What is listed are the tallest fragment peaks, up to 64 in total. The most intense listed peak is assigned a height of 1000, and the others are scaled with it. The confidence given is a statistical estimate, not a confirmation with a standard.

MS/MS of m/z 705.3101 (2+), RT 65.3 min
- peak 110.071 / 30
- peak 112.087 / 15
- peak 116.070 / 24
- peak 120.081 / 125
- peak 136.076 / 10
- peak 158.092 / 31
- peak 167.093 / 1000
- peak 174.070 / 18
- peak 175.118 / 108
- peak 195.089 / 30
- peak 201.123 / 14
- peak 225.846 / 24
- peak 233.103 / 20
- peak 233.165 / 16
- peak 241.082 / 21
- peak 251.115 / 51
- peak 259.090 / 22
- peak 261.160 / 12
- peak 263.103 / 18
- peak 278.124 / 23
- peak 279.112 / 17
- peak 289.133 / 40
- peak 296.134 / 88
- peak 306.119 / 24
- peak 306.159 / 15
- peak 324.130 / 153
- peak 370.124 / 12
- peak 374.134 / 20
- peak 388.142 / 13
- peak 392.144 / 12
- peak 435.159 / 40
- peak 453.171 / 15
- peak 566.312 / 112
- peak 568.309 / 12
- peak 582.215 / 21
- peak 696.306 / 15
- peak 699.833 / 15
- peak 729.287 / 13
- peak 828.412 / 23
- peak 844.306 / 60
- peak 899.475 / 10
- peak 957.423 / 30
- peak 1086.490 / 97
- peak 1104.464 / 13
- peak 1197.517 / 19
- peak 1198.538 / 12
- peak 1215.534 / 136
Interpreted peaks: 175.118 y1, 306.159 y2, 566.312 y4, 828.412 y6, 1086.490 y8, 1215.534 y9, 324.130 b2, 453.171 b3, 582.215 b4, 729.287 b5, 844.306 b6, 1104.464 b8, 158.092 y1-NH3, 289.133 y2-NH3, 1197.517 y9-H2O, 306.119 b2-H2O, 435.159 b3-H2O, 167.093 a1, 296.134 a2, 696.306 precursor-H2O^2, 233.165 internal-LF-CO, 241.082 internal-EE-H2O, 259.090 internal-EE, 261.160 internal-LF, 263.103 internal-FD, 374.134 internal-EFD-H2O, 392.144 internal-EFD, 110.071 imm H, 112.087 imm R-NH3, 120.081 imm F
Peptide candidates:
  H[Carbamidomethyl]EEEFDLFMR [0.55]
  [Carbamidomethyl]-HEEEFDLFMR [0.35]
Too few site-determining ions to place the modification firmly.
From protein: SWI/SNF-related matrix-associated actin-dependent regulator of chromatin subfamily A member 4 (SMARCA4, P51532); Position in protein: 1309-1318; Species: Homo sapiens

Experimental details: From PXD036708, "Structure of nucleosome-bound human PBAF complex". The sample was prepared from Homo sapiens. Sample details: strain: Expi293F; material: purified recombinant PBAF complex bound to acetylated nucleosome; treatment: DSS cross-linking with ADP-BeF3. Protein digestion was performed with trypsin. Acquired on Q Exactive with HCD.